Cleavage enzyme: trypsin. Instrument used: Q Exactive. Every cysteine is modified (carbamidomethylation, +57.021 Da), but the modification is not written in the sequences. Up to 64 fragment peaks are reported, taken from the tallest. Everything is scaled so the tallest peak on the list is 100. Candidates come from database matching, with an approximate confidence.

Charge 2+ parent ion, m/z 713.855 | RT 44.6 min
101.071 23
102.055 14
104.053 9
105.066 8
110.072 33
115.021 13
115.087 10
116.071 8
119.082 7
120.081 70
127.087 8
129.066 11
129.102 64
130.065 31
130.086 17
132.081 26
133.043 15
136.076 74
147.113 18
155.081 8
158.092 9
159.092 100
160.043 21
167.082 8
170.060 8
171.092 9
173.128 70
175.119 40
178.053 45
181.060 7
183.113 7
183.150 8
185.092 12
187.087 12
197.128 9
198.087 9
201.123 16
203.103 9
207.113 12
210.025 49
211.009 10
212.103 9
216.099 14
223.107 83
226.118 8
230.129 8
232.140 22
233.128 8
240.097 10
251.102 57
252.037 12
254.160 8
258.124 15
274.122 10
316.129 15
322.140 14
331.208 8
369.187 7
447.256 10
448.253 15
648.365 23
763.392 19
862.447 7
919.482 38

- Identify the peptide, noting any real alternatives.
  SYAWGVDSISSVR
Probability: 99%

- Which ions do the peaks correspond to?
  immonium W (159.092), a2 (223.107), immonium Y (136.076), b2 (251.102), y1 (175.119), y9 (919.482), y6 (648.365), y7 (763.392), y4 (448.253), b3 (322.140), y1-NH3 (158.092)

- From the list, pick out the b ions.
  b2 and b3.